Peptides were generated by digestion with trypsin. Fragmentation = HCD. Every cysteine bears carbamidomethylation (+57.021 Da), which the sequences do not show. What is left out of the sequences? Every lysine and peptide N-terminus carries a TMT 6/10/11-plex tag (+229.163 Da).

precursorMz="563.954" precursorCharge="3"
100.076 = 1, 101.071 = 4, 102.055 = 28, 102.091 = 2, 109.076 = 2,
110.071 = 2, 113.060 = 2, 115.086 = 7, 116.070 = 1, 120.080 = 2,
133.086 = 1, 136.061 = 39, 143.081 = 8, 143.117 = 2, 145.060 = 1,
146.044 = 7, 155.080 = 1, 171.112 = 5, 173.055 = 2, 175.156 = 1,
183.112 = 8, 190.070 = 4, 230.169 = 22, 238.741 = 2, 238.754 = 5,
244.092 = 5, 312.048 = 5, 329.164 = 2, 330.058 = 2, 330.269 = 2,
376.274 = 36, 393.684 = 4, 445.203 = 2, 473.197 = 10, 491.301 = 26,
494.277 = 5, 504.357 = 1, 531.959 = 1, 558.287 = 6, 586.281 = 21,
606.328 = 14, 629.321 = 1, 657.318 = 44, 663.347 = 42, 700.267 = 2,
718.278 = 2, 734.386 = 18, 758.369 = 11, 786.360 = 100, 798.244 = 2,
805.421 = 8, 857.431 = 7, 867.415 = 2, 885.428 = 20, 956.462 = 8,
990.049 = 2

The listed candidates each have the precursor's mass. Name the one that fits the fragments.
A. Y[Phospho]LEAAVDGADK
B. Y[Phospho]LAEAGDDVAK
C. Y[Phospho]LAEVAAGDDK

The answer is Y[Phospho]LAEVAAGDDK, option C. Looking at matched b and y ions, we get 7 for A, 5 for B and 12 for C.

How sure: 99%
Peak annotations: imm. E = 102.055, internal AA-CO = 115.086, internal AA = 143.081, internal VA-CO = 143.117, internal GD-CO = 145.060, internal VA = 171.112, internal GD = 173.055, intact tag = 230.169, internal AGD = 244.092, y1 = 376.274, a1 = 445.203, b1 = 473.197, y2 = 491.301, b2 = 586.281, y3 = 606.328, a3 = 629.321, b3 = 657.318, y4 = 663.347, y5 = 734.386, a4 = 758.369, b4 = 786.360, y6 = 805.421, a5 = 857.431, b5-H2O = 867.415, b5 = 885.428, b6 = 956.462